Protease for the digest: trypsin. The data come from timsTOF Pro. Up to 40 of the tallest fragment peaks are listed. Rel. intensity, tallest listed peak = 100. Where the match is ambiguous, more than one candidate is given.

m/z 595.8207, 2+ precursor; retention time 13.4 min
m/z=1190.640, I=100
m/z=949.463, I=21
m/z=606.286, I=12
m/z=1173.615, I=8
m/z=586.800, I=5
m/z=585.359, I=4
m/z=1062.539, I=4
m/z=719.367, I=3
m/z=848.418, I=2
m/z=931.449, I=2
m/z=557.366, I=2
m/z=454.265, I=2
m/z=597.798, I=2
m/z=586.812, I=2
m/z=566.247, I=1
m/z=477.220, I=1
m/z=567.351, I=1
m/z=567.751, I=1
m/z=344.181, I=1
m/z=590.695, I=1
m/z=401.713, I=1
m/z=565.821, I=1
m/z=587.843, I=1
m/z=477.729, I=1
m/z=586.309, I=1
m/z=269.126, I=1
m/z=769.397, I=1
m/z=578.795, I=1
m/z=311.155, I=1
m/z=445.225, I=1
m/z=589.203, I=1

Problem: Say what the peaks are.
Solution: y5 at 606.286, y6 +I at 719.367, y7 +E at 848.418, y8 +T at 949.463, y9 +L at 1062.539, b5 at 585.359, y8-H2O at 931.449, b4-H2O at 454.265, b5-H2O at 567.351, a5 at 557.366, parent-H2O++ at 586.812, parent at 1190.640, int LTE at 344.181

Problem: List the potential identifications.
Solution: KLTEISESQR, very high

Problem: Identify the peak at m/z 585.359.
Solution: What appears at m/z 585.359 is b5, namely the first 5 residues (KLTEI), charge 1+.